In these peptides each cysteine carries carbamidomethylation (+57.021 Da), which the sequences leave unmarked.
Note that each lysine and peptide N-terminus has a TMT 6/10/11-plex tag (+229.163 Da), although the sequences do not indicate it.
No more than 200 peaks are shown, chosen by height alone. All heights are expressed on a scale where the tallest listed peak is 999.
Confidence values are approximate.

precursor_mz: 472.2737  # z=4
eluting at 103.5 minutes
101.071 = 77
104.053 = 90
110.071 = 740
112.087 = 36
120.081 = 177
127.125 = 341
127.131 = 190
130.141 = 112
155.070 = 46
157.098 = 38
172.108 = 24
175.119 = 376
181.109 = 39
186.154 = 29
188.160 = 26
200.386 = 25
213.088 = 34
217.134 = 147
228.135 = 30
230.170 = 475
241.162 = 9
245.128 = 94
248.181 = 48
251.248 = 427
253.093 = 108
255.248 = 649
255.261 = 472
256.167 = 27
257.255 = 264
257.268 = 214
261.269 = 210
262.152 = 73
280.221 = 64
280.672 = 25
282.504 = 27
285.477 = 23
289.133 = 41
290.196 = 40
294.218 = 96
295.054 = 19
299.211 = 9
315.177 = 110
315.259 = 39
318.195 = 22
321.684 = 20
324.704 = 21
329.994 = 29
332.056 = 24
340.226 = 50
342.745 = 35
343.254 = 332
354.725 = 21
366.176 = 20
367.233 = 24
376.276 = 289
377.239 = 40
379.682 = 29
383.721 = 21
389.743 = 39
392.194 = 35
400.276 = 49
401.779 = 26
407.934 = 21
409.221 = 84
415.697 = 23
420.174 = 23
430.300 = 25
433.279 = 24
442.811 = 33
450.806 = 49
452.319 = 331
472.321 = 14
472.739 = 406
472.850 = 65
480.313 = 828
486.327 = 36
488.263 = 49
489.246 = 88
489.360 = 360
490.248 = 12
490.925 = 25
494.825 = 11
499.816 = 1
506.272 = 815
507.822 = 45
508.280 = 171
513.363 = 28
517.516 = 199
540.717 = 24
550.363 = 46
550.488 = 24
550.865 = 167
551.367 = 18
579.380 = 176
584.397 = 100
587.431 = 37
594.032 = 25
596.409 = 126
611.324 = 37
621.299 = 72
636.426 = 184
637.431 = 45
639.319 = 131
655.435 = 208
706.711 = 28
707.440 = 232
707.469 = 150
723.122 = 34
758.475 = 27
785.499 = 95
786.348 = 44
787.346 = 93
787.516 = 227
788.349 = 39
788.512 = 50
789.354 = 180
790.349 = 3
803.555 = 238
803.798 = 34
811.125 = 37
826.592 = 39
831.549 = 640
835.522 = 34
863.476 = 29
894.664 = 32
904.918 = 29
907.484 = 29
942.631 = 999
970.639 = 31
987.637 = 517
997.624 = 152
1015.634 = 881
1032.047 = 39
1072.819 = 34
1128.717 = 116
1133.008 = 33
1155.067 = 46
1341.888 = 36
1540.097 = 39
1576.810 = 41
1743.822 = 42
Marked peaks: 110.071: immonium H | 112.087: immonium R-NH3 | 120.081: immonium F | 127.125: reporter ion | 127.131: reporter ion | 130.141: reporter ion | 175.119: y1 | 230.170: intact tag | 245.128: y2-NH3 | 262.152: y2 | 294.218: b1^2 | 342.745: b2^2 | 366.176: LHD internal | 379.682: y6^2 | 392.194: y3-NH3 | 409.221: y3 | 488.263: y4-H2O | 489.246: y4-NH3 | 490.248: y4-NH3 isotope | 506.272: y4 | 587.431: b1 | 621.299: y5 | 803.555: a3 | 831.549: b3 | 987.637: a5 | 997.624: b5-H2O | 1015.634: b5 | 1128.717: b6
Assignment: KPFPSLHDPFSR
Est. probability: 99%
Close rivals: none in contention
Mods: only the fixed ones; Chemical formula: C83[13C]8H138N20[15N]2O21; Calculated monoisotopic mass: 1885.0616 Da; Mass error: +2.2 ppm; Matched intensity: 37%; Backbone bonds with an ion: 10 of 11; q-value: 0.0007; Neutral mass: 1885.066 Da

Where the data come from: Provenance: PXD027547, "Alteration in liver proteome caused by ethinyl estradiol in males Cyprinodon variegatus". The sample is from Cyprinodon variegatus. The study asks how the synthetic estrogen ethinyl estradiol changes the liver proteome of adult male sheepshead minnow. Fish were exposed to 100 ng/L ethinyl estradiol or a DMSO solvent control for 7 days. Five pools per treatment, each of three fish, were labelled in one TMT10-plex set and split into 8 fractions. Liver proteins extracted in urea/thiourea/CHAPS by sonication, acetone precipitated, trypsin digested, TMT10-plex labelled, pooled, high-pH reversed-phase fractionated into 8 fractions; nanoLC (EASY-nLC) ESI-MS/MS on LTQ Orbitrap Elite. Recorded for this sample: run type: fraction series; material: liver; sex: male; TMT mix: 5 ethinyl estradiol 100 ng/L pools and 5 solvent control (DMSO) pools; time: 7 days exposure. enzyme=trypsin. These spectra were measured on LTQ Orbitrap Elite.